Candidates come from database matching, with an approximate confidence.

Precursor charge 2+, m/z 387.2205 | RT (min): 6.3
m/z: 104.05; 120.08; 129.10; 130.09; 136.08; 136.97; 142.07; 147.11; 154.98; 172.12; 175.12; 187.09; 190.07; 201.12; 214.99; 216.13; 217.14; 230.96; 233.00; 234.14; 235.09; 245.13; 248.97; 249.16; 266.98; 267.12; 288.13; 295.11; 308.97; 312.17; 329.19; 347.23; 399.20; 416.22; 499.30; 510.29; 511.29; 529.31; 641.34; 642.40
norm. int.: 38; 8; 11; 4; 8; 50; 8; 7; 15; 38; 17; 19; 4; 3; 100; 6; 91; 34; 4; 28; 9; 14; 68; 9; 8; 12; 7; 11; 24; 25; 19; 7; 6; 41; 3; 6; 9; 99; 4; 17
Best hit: MIISPGR
Certainty: 0.75
Alternative assignments: MLLSPGR (0.25)
The sequence fits with Ile and with Leu.
Measured neutral mass: 772.426 Da
Fragment assignments for the leading candidate:
mz,ion
104.05,Imm-M
175.12,y1
201.12,IS internal
217.14,a2
245.13,b2
312.17,y3-NH3
329.19,y3
399.20,y4-NH3
416.22,y4
511.29,y5-H2O
529.31,y5
642.40,y6

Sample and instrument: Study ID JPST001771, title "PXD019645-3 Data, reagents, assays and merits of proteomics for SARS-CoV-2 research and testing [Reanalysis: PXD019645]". Sample conditions: material: cells. The proteins had been digested by trypsin. Instrument for these spectra: Orbitrap Fusion Lumos.